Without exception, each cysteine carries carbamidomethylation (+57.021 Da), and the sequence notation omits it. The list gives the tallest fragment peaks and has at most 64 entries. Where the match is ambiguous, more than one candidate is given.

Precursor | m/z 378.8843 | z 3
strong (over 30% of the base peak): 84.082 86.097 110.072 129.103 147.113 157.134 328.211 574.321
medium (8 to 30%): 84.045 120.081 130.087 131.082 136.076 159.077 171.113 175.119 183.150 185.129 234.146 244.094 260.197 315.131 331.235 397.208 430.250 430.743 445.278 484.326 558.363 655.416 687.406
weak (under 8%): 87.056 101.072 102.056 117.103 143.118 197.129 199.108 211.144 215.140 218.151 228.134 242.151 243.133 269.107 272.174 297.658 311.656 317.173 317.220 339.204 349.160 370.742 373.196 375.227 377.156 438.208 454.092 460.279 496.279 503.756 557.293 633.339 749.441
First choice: SAVQGAHPVLR [35%]; ALMYIPQLGK with an M+1 precursor [20%]
Observed mass: 1133.631 Da
Peaks accounted for, taking the likeliest candidate:
175.119	y1
484.326	y4
749.441	y7
375.227	y7++
159.077	b2
430.743	y8-NH3++
131.082	a2
84.045	immonium Q-NH3
86.097	immonium L/I
101.072	immonium Q
110.072	immonium H

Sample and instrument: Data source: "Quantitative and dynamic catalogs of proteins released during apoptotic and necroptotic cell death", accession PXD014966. The sample under study is from Homo sapiens. Proteolysis: trypsin. The data were collected using HCD fragmentation.